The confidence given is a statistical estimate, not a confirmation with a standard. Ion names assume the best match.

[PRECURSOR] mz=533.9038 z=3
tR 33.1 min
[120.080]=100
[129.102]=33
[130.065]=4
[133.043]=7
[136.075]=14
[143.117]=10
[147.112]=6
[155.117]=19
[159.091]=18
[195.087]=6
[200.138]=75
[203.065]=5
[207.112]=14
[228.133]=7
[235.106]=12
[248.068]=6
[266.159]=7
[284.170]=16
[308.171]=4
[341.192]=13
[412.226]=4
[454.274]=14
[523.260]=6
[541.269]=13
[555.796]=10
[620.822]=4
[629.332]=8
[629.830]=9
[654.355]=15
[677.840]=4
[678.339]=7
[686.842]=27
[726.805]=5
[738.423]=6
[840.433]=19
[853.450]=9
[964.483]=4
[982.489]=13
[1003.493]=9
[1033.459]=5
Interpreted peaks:
| m/z | ion |
|---|---|
| 147.112 | y1 |
| 284.170 | y2 |
| 412.226 | y3 |
| 541.269 | y4 |
| 654.355 | y5 |
| 840.433 | y6 |
| 1003.493 | y7 |
| 726.805 | y11^2+ |
| 235.106 | b2 |
| 129.102 | y1-H2O |
| 266.159 | y2-H2O |
| 523.260 | y4-H2O |
| 207.112 | a2 |
| 203.065 | internal-SD |
| 248.068 | internal-SC[Carbamidomethyl] |
| 120.080 | F immonium |
| 133.043 | C(cam) immonium |
| 136.075 | Y immonium |
| 159.091 | W immonium |
Sequence: FSDSC[Carbamidomethyl]YWIEQHK
Est. probability: 99%
PTMs: carbamidomethylation on C5 | Intensity explained: 55% | Cleavages seen: 9 of 11 | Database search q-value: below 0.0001 | Species: Caenorhabditis elegans | Observed mass: 1598.690 Da | Order not shown by the fragments: D3-C5

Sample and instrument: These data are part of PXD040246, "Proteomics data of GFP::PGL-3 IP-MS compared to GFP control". The sample was prepared from Caenorhabditis elegans. Recorded for this sample: material: embryos; treatment: heat stress (26 °C); extract: GFP-Trap immunoprecipitation. Proteins were proteolysed with trypsin. The peptide ions were fragmented by HCD; the mass spectrometer was Orbitrap Exploris 480.